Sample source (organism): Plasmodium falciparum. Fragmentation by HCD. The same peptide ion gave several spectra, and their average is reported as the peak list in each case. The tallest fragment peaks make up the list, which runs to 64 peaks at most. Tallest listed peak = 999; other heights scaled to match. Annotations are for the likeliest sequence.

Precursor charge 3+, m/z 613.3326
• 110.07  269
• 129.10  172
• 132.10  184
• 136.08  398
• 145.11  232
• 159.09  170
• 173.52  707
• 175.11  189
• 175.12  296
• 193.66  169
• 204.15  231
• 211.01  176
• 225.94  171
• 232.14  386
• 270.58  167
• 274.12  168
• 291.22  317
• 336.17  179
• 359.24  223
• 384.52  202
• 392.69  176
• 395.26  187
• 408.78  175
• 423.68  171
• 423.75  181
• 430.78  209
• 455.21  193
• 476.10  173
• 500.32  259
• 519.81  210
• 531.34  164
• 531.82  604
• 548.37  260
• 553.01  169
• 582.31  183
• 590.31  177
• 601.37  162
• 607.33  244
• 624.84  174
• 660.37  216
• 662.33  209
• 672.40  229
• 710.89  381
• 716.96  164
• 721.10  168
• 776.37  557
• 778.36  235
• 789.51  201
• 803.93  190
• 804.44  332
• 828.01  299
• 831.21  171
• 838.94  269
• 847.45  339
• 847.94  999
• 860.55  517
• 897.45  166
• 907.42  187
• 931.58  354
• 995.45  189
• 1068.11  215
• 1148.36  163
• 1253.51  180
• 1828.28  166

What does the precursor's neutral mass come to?
Computed: 1836.976 Da. Method: (m/z − 1.00728) × 3.

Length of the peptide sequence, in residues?
Peptide length = 14 residues.

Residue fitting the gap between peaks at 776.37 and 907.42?
The gap equals 131.05 and corresponds to methionine (M), which has a residue mass of 131.04.

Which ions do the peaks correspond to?
145.11 (cleaved tag) | 159.09 (imm W) | 175.12 (y1) | 204.15 (a1) | 232.14 (b1) | 274.12 (int MAA) | 395.26 (y5++) | 430.78 (y6++) | 531.34 (y3-NH3) | 531.82 (y8++) | 548.37 (y3) | 590.31 (b4) | 607.33 (precursor-H2O+++) | 624.84 (y10++) | 660.37 (y11++) | 710.89 (y12++) | 776.37 (b6) | 789.51 (y5) | 803.93 (y13++) | 804.44 (y13++ M+1) | 860.55 (y6) | 907.42 (b7) | 931.58 (y7)

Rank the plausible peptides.
[iTRAQ4plex]-SWTAADMAAQITK[iTRAQ4plex]R 99%